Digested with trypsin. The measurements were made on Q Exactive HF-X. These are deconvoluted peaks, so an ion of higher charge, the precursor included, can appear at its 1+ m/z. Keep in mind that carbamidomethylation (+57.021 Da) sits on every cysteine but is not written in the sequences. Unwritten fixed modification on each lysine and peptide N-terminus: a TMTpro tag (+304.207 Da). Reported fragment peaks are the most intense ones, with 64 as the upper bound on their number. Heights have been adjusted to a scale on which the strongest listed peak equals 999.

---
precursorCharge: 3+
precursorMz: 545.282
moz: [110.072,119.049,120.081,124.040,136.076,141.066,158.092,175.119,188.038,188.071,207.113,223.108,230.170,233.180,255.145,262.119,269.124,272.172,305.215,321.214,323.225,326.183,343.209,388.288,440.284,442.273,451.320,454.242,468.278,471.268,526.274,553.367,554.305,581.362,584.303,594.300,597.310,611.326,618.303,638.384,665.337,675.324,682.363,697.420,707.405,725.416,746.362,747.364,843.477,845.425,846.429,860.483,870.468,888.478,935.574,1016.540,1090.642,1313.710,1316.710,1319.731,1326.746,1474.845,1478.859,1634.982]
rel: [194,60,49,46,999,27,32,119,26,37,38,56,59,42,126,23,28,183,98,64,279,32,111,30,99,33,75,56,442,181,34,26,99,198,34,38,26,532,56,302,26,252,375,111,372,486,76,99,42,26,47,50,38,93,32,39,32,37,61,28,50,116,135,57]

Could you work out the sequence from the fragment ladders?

Precursor: m/z 545.282; charge: 3+; neutral mass: 1632.824 Da.

y ions read from the C-terminal end; the starting point is water plus a proton (19.018):
y1 175.119: +156.101 = R
y2 272.172: +97.053 = P
y3 343.209: +71.037 = A
y4 471.268: +128.059 = Q
y5 618.303: +147.035 = M(+15.99)
y6 675.324: +57.021 = G
y7 746.362: +71.038 = A
MH+ exceeds the last y ion by 887.47, corresponding to a gap (residues unknown)

Take a proton (1.007) as the start and read the b series from the N-terminus:
b1 468.278: +467.271 = Y with the terminal +304.21
b2 581.362: +113.084 = L/I
b3 638.384: +57.022 = G
b4 725.416: +87.032 = S
b5 888.478: +163.062 = Y
b? 1016.540: +128.062 = perhaps Q, or A + G (order unknown)

The assignment is YLGSYAGM[Oxidation]QAPR, and calculation gives its mass as 1632.825 Da. The masses do not tell L from I, so that choice is not read from the ladders.

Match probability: 0.99
What each peak is:
136.076 → imm. Y
611.326 → y6-CH4SO
725.416 → b4
468.278 → b1
682.363 → y7-CH4SO
707.405 → b4-H2O
638.384 → b3
675.324 → y6
581.362 → b2
272.172 → y2
471.268 → y4
255.145 → y2-NH3
175.119 → y1
697.420 → a4
343.209 → y3
440.284 → a1
554.305 → y5-CH4SO
305.215 → whole tag
888.478 → b5
746.362 → y7
454.242 → y4-NH3
618.303 → y5
860.483 → a5
1016.540 → b7
870.468 → b5-H2O
158.092 → y1-NH3
326.183 → y3-NH3
553.367 → a2
845.425 → y8-CH4SO